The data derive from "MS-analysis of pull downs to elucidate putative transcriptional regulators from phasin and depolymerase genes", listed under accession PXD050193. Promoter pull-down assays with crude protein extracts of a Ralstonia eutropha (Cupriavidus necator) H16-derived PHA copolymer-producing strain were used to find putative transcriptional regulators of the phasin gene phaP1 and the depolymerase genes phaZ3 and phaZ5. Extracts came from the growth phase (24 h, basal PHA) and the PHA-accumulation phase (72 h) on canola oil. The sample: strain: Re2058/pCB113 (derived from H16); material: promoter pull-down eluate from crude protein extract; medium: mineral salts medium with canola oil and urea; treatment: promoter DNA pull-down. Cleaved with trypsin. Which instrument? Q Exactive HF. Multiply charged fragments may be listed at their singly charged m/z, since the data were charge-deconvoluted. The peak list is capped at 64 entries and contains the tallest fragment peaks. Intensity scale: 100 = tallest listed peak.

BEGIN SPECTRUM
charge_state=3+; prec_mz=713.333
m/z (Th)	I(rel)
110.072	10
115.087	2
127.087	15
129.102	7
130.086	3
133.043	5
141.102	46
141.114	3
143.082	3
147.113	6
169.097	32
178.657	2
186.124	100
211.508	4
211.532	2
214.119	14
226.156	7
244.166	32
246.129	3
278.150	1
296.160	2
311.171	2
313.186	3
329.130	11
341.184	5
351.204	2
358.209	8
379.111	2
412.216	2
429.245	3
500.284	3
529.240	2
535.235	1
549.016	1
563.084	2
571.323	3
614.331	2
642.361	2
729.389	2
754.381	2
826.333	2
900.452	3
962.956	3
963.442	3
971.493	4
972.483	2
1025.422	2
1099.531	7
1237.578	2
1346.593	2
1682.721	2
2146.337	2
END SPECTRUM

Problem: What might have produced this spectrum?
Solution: NVPAC(+57.02)LSC(+57.02)HGAAGNSAAAANPK, probability 0.99

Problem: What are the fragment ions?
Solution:
- y1, 147.113
- y2, 244.166
- y3, 358.209
- y4, 429.245
- y5, 500.284
- y6, 571.323
- y7, 642.361
- y8, 729.389
- y10, 900.452
- y11, 971.493
- b2, 214.119
- b3, 311.171
- y1-H2O, 129.102
- y1-NH3, 130.086
- y2-H2O, 226.156
- y3-NH3, 341.184
- y4-NH3, 412.216
- a2, 186.124
- internal-AA-CO, 115.087
- internal-PA-CO, 141.102
- internal-AA, 143.082
- internal-PA, 169.097
- internal-PAC(+57.02), 329.130
- imm(H), 110.072
- imm(C(cam)), 133.043

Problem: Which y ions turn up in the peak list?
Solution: y1, y2, y3, y4, y5, y6, y7, y8, y10 and y11.

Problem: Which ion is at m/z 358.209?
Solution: The peak at m/z 358.209 comes from y3, that is, the last 3 residues (NPK), charge 1+.